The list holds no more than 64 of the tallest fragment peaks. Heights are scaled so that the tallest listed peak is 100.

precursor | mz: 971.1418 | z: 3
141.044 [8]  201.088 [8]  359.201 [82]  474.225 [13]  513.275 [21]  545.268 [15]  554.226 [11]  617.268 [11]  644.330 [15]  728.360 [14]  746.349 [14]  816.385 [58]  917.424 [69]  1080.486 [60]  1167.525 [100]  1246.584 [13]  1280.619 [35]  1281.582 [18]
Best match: MLLGM[Oxidation]EAAGSAGGVVEAAISYTGDVADPSR
Estimated probability: 45%
Close rivals: M[Oxidation]LLGMEAAGSAGGVVEAAISYTGDVADPSR, probability 45%
Taxon: Homo sapiens | Neutral mass: 2910.404 Da
Fragment annotation under the best match:
201.088,int. EA
359.201,y3
474.225,y4
545.268,y5
644.330,y6
816.385,y8
917.424,y9
1080.486,y10
1167.525,y11
1280.619,y12

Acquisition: Origin (species): Homo sapiens. The sample: strain: HCT116; material: cells; treatment: doxorubicin and biotin; dose: doxorubicin 1 µM; biotin 50 µM; time: 24 h; medium: McCoy's 5A with dialyzed FBS; extract: streptavidin enrichment of biotinylated proteins. Digestion protease: trypsin. MS instrument: Q Exactive. These are deconvoluted peaks, so an ion of higher charge, the precursor included, can appear at its 1+ m/z.